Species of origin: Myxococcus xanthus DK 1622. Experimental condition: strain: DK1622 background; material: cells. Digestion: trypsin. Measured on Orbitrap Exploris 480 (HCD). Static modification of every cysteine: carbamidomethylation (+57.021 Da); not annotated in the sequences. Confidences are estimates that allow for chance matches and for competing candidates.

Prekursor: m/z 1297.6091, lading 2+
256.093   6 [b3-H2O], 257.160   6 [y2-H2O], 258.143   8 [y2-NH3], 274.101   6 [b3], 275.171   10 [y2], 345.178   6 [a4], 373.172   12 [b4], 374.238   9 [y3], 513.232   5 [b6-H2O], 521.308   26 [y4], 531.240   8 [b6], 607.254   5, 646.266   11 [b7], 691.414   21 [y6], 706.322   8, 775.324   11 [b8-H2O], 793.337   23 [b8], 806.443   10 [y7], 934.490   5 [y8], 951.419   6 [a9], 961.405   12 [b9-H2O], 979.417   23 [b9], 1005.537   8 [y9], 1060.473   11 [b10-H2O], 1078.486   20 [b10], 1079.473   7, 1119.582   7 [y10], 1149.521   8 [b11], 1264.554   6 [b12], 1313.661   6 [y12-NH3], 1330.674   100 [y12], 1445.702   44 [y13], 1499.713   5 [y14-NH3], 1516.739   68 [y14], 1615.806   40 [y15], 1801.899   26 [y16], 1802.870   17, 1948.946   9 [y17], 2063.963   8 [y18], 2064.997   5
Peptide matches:
- DTGVSADFWVADPNNAQDGIFVQK, probability 99%
PTMs: none; Monoisotopic mass: 2593.2085 Da; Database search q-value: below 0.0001